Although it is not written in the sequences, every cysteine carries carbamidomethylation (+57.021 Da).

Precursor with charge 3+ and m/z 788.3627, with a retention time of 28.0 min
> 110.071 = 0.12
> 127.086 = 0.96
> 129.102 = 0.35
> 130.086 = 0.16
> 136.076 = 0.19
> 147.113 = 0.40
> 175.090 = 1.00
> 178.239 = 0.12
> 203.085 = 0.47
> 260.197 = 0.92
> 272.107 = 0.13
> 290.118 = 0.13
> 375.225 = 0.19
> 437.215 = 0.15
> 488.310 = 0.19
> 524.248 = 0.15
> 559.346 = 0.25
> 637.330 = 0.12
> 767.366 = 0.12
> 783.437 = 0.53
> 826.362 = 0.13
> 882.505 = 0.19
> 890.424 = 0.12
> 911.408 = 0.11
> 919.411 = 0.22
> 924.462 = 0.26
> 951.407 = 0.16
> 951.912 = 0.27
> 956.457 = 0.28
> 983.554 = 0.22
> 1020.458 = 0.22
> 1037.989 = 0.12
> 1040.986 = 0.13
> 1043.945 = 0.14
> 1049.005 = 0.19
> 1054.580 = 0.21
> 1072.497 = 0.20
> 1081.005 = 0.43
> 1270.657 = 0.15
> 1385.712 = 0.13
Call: AMSYNQM[Oxidation]HNSEATVSHALDIK (95%)
Elemental formula: C98H155N29O35S2 | Intensity explained: 63% | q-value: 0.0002 | Observed mass: 2362.066 Da | Stretches of unproven order: A1-M2, Y4-N9, S10-A12, S15-H16
Interpreted peaks:
> 110.071 = 0.12 [immonium H]
> 127.086 = 0.96 [none]
> 129.102 = 0.35 [y1-H2O]
> 130.086 = 0.16 [y1-NH3]
> 136.076 = 0.19 [immonium Y]
> 147.113 = 0.40 [y1]
> 175.090 = 1.00 [a2]
> 178.239 = 0.12 [none]
> 203.085 = 0.47 [b2]
> 260.197 = 0.92 [y2]
> 272.107 = 0.13 [b3-H2O]
> 290.118 = 0.13 [b3]
> 375.225 = 0.19 [y3]
> 437.215 = 0.15 [HALD internal]
> 488.310 = 0.19 [y4]
> 524.248 = 0.15 [none]
> 559.346 = 0.25 [y5]
> 637.330 = 0.12 [none]
> 767.366 = 0.12 [none]
> 783.437 = 0.53 [y7]
> 826.362 = 0.13 [none]
> 882.505 = 0.19 [y8]
> 890.424 = 0.12 [y16-NH3^2]
> 911.408 = 0.11 [none]
> 919.411 = 0.22 [none]
> 924.462 = 0.26 [none]
> 951.407 = 0.16 [none]
> 951.912 = 0.27 [none]
> 956.457 = 0.28 [none]
> 983.554 = 0.22 [y9]
> 1020.458 = 0.22 [none]
> 1037.989 = 0.12 [none]
> 1040.986 = 0.13 [none]
> 1043.945 = 0.14 [none]
> 1049.005 = 0.19 [y19-CH4SO^2]
> 1054.580 = 0.21 [none]
> 1072.497 = 0.20 [y19-NH3^2]
> 1081.005 = 0.43 [y19^2]
> 1270.657 = 0.15 [y12]
> 1385.712 = 0.13 [none]

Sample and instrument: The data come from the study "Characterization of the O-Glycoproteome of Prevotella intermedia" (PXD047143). The sample analysed here came from Prevotella intermedia ATCC 25611 = DSM 20706. Cells lysed and fractionated; SDS-PAGE into 12 gel segments, in-gel trypsin digestion; Dionex UHPLC with Orbitrap Fusion Lumos, FAIMS, HCD/CID/ETD/EThcD. Conditions of this sample: strain: ATCC 25611. Proteins were proteolysed with trypsin. Instrument = Orbitrap Fusion Lumos.